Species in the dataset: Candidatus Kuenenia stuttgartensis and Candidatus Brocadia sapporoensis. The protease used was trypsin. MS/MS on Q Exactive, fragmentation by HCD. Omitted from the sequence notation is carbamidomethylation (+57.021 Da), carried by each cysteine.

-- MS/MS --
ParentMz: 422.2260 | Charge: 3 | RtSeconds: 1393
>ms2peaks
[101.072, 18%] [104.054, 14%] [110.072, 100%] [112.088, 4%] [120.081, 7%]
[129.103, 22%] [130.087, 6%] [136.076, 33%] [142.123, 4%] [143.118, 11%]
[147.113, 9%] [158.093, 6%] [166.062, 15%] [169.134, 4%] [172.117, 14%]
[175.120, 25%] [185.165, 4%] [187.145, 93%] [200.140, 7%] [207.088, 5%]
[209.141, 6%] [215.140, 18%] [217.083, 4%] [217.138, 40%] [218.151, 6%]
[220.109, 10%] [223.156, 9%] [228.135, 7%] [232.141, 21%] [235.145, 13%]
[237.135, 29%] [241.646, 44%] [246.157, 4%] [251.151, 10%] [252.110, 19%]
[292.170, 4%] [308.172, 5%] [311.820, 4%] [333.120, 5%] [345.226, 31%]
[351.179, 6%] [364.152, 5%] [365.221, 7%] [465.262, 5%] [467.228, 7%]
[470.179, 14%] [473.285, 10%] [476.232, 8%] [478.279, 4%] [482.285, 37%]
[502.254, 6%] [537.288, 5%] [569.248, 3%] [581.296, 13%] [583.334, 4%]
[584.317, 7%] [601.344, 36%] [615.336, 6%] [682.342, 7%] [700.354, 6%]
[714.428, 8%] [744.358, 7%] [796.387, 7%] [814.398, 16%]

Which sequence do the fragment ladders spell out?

A neutral mass of 1263.656 Da follows from the precursor at m/z 422.2260 with charge 3+.

Beginning at water plus a proton (19.018), read the y ions from the C-terminus:
y1 175.120: +156.102 = R
y2 232.141: +57.021 = G
y3 345.226: +113.085 = L/I
y4 482.285: +137.059 = H
y? 700.354: +218.069 = a gap that fits A + M(+15.99), or M + S (order open)
y? 814.398: +114.044 = N
From the end of the y ladder to the whole peptide (MH+): 450.27 = a stretch of undetermined residues

Partial sequence: <450.27>N<218.069>HLGR. Each L may be isoleucine.

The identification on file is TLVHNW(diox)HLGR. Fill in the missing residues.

450.27: TLVH, 450.259 by calculation
218.069: W(diox), 218.069 by calculation
Peptide mass: 1263.647 Da (calculated).

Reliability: 0.90
Ion assignments: 110.072 (Imm-H), 112.088 (Imm-R-17), 158.093 (y_1-17), 175.120 (y_1), 187.145 (a_2), 209.141 (internal VH-28), 215.140 (b_2), 223.156 (internal HL-28), 232.141 (y_2), 237.135 (internal VH), 241.646 (y_4^2), 251.151 (internal HL), 252.110 (internal HN), 308.172 (internal HLG), 333.120 (internal NW(diox)), 345.226 (y_3), 351.179 (internal VHN), 465.262 (y_4-17), 470.179 (internal HNW(diox)), 476.232 (y_7^2), 482.285 (y_4), 569.248 (internal VHNW(diox)), 700.354 (y_5), 814.398 (y_6)